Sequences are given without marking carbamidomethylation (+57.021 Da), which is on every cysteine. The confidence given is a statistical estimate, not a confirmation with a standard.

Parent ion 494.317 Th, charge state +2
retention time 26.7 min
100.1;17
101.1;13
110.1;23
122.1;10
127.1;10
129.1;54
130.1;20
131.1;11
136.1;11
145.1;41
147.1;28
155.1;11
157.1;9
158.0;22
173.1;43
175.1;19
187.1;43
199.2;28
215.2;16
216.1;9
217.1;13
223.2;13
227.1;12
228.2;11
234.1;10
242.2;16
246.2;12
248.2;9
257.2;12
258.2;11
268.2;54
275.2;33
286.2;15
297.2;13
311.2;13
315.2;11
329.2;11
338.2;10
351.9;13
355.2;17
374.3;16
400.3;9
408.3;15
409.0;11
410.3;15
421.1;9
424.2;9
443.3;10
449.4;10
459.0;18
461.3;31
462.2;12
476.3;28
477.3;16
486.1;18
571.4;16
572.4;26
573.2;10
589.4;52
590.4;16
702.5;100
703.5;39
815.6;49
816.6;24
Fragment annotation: 129.1 y1-H2O+, 145.1 a2+, 147.1 y1+, 155.1 b2-H2O+, 173.1 b2+, 257.2 y2-H2O+, 268.2 b3-H2O+, 275.2 y2+, 286.2 b3+, 351.9 y6++, 374.3 y3+, 408.3 y7++, 459.0 y8++, 461.3 y4+, 462.2 y4+ iso1, 571.4 y5-H2O+, 572.4 y5-NH3+, 573.2 y5-NH3+ iso1, 589.4 y5+, 590.4 y5+ iso1, 702.5 y6+, 703.5 y6+ iso1, 815.6 y7+, 816.6 y7+ iso1
Best candidate: ATIIQSVKK (firm, 99%)
Modified residues: none | Formula: C44H82N12O13 | Theoretical neutral mass: 986.6124 Da | Explained intensity: 56% | Cleavages seen: 8 of 8 | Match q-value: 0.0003 | Organism: Trypanosoma brucei | Neutral mass: 986.619 Da | Residues whose order the peaks leave open: none

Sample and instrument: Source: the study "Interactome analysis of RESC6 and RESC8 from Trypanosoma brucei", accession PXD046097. Biological source: Trypanosoma brucei. Sample conditions: strain: procyclic form 29-13; material: mitochondrial extract; extract: streptavidin pulldown of biotinylated proteins; genotype: RESC8-TurboID, RESC14 RNAi. The peptides result from digestion with trypsin. Acquisition: HCD on Orbitrap Fusion Lumos. Fragments were measured at unit resolution, so match them within 0.5 m/z.